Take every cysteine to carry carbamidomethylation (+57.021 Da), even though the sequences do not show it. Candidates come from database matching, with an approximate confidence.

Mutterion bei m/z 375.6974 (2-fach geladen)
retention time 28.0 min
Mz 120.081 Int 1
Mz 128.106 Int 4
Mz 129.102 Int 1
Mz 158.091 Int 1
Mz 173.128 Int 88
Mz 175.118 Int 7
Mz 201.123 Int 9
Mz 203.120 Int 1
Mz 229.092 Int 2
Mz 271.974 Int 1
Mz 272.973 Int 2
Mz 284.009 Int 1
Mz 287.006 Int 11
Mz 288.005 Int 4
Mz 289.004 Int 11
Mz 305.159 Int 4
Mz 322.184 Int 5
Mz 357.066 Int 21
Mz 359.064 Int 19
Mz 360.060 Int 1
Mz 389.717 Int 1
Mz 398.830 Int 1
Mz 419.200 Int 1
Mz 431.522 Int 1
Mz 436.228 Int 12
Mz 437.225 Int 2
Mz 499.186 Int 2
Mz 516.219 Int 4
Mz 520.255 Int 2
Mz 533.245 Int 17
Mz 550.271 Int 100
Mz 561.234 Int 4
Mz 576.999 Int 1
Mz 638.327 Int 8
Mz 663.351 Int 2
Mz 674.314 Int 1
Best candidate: SLNNFR, 0.99
Elemental formula: C32H51N11O10; Explained intensity: 70%; From protein: Insulin-degrading enzyme (IDE, P14735); Protein positions: 669-674; Protein's organism: Homo sapiens
Peaks accounted for:
Mz 120.081 Int 1 <imm. F>
Mz 128.106 Int 4 <n/a>
Mz 129.102 Int 1 <n/a>
Mz 158.091 Int 1 <y_1-NH3>
Mz 173.128 Int 88 <a_2>
Mz 175.118 Int 7 <y_1>
Mz 201.123 Int 9 <b_2>
Mz 203.120 Int 1 <n/a>
Mz 229.092 Int 2 <internal NN>
Mz 271.974 Int 1 <n/a>
Mz 272.973 Int 2 <n/a>
Mz 284.009 Int 1 <n/a>
Mz 287.006 Int 11 <n/a>
Mz 288.005 Int 4 <n/a>
Mz 289.004 Int 11 <n/a>
Mz 305.159 Int 4 <y_2-NH3>
Mz 322.184 Int 5 <y_2>
Mz 357.066 Int 21 <n/a>
Mz 359.064 Int 19 <n/a>
Mz 360.060 Int 1 <n/a>
Mz 389.717 Int 1 <n/a>
Mz 398.830 Int 1 <n/a>
Mz 419.200 Int 1 <y_3-NH3>
Mz 431.522 Int 1 <n/a>
Mz 436.228 Int 12 <y_3>
Mz 437.225 Int 2 <n/a>
Mz 499.186 Int 2 <n/a>
Mz 516.219 Int 4 <n/a>
Mz 520.255 Int 2 <n/a>
Mz 533.245 Int 17 <y_4-NH3>
Mz 550.271 Int 100 <y_4>
Mz 561.234 Int 4 <n/a>
Mz 576.999 Int 1 <n/a>
Mz 638.327 Int 8 <n/a>
Mz 663.351 Int 2 <y_5>
Mz 674.314 Int 1 <n/a>

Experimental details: Source species: Homo sapiens. Digestion: trypsin. Ion dissociation was performed by HCD.